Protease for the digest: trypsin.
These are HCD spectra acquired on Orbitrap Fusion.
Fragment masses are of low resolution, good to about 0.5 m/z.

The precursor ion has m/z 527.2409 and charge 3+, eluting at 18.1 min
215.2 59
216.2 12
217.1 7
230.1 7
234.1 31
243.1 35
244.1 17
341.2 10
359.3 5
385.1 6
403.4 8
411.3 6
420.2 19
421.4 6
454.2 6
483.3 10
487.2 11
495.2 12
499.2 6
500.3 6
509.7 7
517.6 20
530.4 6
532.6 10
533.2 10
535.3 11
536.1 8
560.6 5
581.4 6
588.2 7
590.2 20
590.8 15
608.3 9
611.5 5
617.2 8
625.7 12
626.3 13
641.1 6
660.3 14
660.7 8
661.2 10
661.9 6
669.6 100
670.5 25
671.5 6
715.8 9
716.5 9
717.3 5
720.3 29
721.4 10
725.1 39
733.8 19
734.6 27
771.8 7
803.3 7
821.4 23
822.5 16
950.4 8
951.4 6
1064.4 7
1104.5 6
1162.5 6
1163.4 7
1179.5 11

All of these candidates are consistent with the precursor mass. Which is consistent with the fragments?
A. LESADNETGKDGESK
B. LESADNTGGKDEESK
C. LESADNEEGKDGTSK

Candidate A. Totals of matched b and y ions: 16 for A, 12 for B and 13 for C.

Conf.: 0.99
Annotation:
- 669.6: y13(2+)
- 215.2: a2
- 725.1: y14-H2O(2+)
- 243.1: b2
- 234.1: y2
- 720.3: y7
- 821.4: y8
- 590.2: y11(2+)
- 733.8: y14(2+)
- 420.2: y4
- 822.5: y8 isotope
- 660.3: y13-H2O(2+)
- 625.7: y12(2+)
- 535.3: y5
- 1179.5: y11
- 721.4: y7 isotope
- 533.2: y10(2+)
- 617.2: y12-NH3(2+) or y12-H2O(2+)
- 950.4: y9
- 1064.4: y10
- 803.3: y8-H2O
- 421.4: y4 isotope
- 1162.5: y11-NH3
- 411.3: y8(2+)
- 951.4: y9 isotope